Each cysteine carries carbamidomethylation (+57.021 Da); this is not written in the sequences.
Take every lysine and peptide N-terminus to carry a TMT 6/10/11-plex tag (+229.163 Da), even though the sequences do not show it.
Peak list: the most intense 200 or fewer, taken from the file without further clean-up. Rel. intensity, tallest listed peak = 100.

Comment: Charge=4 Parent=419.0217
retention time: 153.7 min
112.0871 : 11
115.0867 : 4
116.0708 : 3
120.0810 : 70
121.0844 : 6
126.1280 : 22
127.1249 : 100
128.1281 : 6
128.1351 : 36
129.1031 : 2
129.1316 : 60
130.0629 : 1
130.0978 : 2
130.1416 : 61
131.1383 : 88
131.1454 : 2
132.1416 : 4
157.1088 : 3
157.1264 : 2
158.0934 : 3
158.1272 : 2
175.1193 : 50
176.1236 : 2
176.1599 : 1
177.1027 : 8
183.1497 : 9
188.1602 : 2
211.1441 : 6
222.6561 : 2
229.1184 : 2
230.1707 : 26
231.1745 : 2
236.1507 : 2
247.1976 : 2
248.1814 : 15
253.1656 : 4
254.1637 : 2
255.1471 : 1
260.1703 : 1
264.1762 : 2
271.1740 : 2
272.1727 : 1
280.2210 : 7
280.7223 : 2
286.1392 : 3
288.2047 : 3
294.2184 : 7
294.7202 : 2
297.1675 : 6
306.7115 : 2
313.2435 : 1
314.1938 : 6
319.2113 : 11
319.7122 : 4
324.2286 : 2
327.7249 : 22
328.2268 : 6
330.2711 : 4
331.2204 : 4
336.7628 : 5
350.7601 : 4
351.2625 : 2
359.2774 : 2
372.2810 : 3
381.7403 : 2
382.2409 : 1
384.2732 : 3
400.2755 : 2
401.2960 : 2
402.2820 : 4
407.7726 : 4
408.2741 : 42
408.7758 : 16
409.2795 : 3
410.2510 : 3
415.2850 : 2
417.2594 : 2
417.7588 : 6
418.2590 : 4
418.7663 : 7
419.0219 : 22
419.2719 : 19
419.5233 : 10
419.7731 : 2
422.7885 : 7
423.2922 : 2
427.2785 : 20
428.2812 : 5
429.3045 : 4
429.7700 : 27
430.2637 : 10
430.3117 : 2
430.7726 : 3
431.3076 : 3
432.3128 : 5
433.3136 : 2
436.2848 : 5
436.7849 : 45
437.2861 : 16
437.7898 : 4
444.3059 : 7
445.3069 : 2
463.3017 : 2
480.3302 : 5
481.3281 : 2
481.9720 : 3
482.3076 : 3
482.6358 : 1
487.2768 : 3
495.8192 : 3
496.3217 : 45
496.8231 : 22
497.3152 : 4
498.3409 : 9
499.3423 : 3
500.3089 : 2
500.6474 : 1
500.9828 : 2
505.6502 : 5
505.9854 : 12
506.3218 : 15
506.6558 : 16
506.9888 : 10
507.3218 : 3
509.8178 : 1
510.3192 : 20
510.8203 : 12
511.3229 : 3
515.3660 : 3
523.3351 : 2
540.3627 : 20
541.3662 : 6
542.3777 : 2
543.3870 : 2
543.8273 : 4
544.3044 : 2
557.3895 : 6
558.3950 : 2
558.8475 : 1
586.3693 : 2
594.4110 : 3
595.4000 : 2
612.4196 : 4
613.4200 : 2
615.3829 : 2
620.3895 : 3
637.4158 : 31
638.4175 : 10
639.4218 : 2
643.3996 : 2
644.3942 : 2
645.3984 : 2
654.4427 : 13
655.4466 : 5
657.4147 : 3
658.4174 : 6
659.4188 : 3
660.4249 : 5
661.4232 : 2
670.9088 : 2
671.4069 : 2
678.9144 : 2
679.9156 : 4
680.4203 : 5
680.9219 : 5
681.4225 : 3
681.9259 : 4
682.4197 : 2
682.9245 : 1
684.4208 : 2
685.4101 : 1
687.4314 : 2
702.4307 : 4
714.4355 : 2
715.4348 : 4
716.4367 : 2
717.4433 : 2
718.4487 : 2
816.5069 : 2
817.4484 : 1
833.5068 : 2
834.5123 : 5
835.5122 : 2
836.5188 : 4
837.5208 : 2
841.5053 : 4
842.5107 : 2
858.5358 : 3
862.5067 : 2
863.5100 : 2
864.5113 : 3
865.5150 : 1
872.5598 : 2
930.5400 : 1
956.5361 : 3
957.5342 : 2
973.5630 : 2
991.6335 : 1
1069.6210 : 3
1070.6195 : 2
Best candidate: KLDGFPLLRR 99%
PTMs: only the fixed ones
Elemental formula: C72[13C]8H135N19[15N]2O17
Calculated monoisotopic mass: 1672.0554 Da
Matched intensity: 69%
Backbone bonds with an ion: 9 of 9
Fragment matches:
* 112.0871 = imm. R-NH3
* 120.0810 = imm. F
* 121.0844 = imm. F M+1
* 126.1280 = tag reporter
* 127.1249 = tag reporter
* 128.1281 = tag reporter
* 128.1351 = tag reporter
* 129.1316 = tag reporter
* 130.1416 = tag reporter
* 131.1383 = tag reporter
* 131.1454 = tag reporter
* 132.1416 = tag reporter M+1
* 157.1088 = y1-H2O
* 158.0934 = y1-NH3
* 175.1193 = y1
* 176.1236 = y1 M+1
* 183.1497 = internal PL-CO
* 211.1441 = internal PL
* 222.6561 = y3^2+
* 229.1184 = internal LD
* 230.1707 = cleaved tag
* 231.1745 = cleaved tag M+1
* 286.1392 = internal LDG
* 294.2184 = b1^2+
* 294.7202 = b1^2+ M+1
* 314.1938 = y2-NH3
* 319.2113 = y5-NH3^2+
* 319.7122 = y5-NH3^2+ M+1
* 324.2286 = internal PLL
* 327.7249 = y5^2+
* 328.2268 = y5^2+ M+1
* 331.2204 = y2
* 350.7601 = b2^2+
* 351.2625 = b2^2+ M+1
* 408.2741 = b3^2+
* 408.7758 = b3^2+ M+1
* 409.2795 = b3^2+ M+2
* 419.0219 = p^4+
* 419.2719 = p^4+ M+1
* 419.5233 = p^4+ M+2
* 419.7731 = p^4+ M+3
* 427.2785 = y3-NH3
* 428.2812 = y3-NH3 M+1
* 429.7700 = y7^2+
* 436.7849 = b4^2+
* 437.2861 = b4^2+ M+1
* 437.7898 = b4^2+ M+2
* 444.3059 = y3
* 445.3069 = y3 M+1
* 480.3302 = internal PLLR
* 510.3192 = b5^2+
* 510.8203 = b5^2+ M+1
* 511.3229 = b5^2+ M+2
* 540.3627 = y4-NH3
* 541.3662 = y4-NH3 M+1
* 543.8273 = y9^2+
* 557.3895 = y4
* 558.3950 = y4 M+1
* 558.8475 = b6^2+
* 615.3829 = b7^2+
* 637.4158 = y5-NH3
* 638.4175 = y5-NH3 M+1
* 639.4218 = y5-NH3 M+2
* 654.4427 = y5
* 655.4466 = y5 M+1
* 841.5053 = y7-NH3
* 842.5107 = y7-NH3 M+1
* 858.5358 = y7
* 872.5598 = b4
* 956.5361 = y8-NH3
* 957.5342 = y8-NH3 M+1
* 973.5630 = y8
* 1069.6210 = y9-NH3
* 1070.6195 = y9-NH3 M+1

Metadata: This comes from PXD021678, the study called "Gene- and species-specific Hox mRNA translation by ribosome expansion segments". The sample was prepared from Mus musculus. The sample: strain: C3H/10T1/2; material: cell lysate; extract: 4xS1m aptamer RNA pulldown, RNase A eluate. Enzymatic digestion was performed using trypsin. The mass spectrometer used was LTQ Orbitrap Elite, with HCD as the fragmentation method.